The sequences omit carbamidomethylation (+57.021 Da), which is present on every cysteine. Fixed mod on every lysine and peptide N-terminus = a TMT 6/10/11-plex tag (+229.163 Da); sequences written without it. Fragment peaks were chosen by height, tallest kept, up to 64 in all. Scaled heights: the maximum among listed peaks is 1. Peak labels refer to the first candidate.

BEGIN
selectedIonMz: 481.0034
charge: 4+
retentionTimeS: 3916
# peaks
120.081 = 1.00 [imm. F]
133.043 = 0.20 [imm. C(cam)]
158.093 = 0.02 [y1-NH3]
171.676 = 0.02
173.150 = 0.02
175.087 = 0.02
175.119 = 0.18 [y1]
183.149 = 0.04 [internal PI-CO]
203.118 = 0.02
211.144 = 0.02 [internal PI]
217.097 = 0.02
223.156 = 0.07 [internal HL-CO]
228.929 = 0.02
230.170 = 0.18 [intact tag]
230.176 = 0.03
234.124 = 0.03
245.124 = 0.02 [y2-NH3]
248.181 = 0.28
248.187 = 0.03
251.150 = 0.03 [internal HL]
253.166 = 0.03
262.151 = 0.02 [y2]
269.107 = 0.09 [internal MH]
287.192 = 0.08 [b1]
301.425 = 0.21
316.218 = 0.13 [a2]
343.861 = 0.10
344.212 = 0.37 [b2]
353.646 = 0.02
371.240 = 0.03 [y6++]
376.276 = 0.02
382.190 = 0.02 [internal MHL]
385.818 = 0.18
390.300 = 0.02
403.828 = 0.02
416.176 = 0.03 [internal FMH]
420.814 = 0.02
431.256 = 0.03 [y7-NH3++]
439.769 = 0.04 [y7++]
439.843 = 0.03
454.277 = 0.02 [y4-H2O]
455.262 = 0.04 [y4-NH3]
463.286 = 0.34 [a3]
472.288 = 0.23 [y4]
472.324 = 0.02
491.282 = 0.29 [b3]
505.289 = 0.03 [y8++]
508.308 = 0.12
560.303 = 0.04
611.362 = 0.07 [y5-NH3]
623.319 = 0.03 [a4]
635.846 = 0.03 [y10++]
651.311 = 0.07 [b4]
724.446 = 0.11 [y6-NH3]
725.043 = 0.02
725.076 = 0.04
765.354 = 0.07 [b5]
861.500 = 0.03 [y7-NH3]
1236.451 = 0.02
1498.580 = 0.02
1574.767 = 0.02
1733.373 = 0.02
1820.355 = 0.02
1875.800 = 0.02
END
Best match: GGFCNFMHLRPISR
Est. probability: 99%
Formula: C82[13C]4H134N25[15N]O20S2 | Error: +1.6 ppm | Intensity explained: 73% | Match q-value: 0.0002 | Organism: Mus musculus | Measured neutral mass: 1919.984 Da | Order taken from the database: L9-R10, P11-I12

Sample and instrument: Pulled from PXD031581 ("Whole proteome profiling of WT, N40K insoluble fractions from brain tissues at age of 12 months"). Organism(s): Mus musculus. Sample conditions: run type: fraction series; material: hippocampus; time: 12 months of age; extract: RIPA-insoluble fraction (8 M urea, 2% SDS); tmt mix: wild type and N40K transgenic; fraction: 30. Digestion of the proteins employed trypsin. Fragment spectra were generated by HCD and measured on Q Exactive HF.